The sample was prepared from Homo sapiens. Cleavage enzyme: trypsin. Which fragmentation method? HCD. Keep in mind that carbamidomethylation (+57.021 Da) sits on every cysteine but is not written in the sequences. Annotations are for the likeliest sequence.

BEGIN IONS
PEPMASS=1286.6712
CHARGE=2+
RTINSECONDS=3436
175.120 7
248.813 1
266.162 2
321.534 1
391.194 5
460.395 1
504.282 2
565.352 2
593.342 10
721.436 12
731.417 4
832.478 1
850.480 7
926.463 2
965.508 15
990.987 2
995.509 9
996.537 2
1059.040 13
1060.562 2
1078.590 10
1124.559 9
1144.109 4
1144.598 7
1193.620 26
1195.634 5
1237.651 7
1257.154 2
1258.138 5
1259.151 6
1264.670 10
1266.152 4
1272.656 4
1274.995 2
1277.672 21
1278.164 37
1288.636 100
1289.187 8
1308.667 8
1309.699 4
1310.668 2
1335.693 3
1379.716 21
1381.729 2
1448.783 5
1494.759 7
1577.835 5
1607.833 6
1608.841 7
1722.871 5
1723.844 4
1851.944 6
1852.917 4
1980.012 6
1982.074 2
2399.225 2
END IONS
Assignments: y1 +R (175.12) | y3 +SE (391.19) | y4 +L (504.28) | y6 +NL (731.42) | y8 +TY (995.51) | y9 +E (1124.56) | y10 +I (1237.65) | y11 +A (1308.67) | y12 +A (1379.72) | y13 +D (1494.76) | y14 +I (1607.83) | y15 +D (1722.87) | y16^2 +E (926.46) | y17 +K (1980.01) | y18^2 +H (1059.04) | b6 (593.34) | b7 +K (721.44) | b8 +E (850.48) | b9 +D (965.51) | b10 +I (1078.59) | b11 +D (1193.62) | b12 +A (1264.67) | b13 +A (1335.69) | b14 +I (1448.78) | b15 +E (1577.84) | b8-H2O (832.48) | b10-H2O (1060.56) | parent-H2O^2 (1277.67) | parent-NH3^2 (1278.16) | internal-HK (266.16) | y14 isotope (1608.84)
Best candidate: VSVGIHKEDIDAAIETYNLLSER
Confidence: 99%
Mods: none
Calculated mass: 2571.3180 Da
Precursor mass error: +3.8 ppm
Backbone bonds with an ion: 15 of 22
Species: Homo sapiens